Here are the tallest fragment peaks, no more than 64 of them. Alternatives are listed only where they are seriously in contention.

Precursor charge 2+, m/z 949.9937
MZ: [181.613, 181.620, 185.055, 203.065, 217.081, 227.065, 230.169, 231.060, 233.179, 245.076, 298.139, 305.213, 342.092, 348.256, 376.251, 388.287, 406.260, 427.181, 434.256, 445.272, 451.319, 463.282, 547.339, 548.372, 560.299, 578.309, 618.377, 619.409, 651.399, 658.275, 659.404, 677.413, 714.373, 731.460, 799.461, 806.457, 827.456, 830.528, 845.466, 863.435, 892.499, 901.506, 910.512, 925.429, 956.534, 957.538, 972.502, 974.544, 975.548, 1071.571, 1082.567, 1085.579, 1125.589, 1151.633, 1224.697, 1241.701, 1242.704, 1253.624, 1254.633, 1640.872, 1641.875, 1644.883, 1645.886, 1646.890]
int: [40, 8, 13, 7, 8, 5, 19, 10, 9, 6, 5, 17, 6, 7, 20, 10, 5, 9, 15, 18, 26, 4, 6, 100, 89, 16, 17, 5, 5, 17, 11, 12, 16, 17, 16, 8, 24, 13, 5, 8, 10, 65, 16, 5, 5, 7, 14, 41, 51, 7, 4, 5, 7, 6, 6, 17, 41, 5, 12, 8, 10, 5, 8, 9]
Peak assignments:
mz,ion
298.139,int PAE
305.213,tag ion
348.256,a1
376.251,b1
427.181,int PAEE
445.272,b2-H3PO4
451.319,y1
548.372,y2
560.299,b3-H3PO4
658.275,b3
659.404,y3-H2O
677.413,y3
714.373,b5-H3PO4
806.457,y4
827.456,b6-H3PO4
925.429,b6
956.534,y6-H2O
974.544,y6
975.548,y6 M+1
1241.701,y9
1253.624,b10-H3PO4
Peptide call: (+304.21)-AS(+79.97)DPGLPAEEPK(+304.21) [very high, 99%]
Formula: C68[13C]14H134N15[15N]4O29P
Precursor error: +2.4 ppm
Explained intensity: 50%
Protein: Multifunctional protein CAD (CAD, P27708)
Neutral mass: 1897.973 Da
Order not fixed by the main ion series: S2-D3, P4-L6, P7-A8

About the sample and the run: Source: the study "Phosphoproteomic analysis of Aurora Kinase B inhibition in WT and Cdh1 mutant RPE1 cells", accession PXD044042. The biological source of the sample is Homo sapiens. Sample conditions: strain: RPE1; material: cells; tmt mix: wild type and Cdh1 mutant, barasertib and untreated. enzyme=trypsin. Data were collected with HCD fragmentation on Orbitrap Eclipse.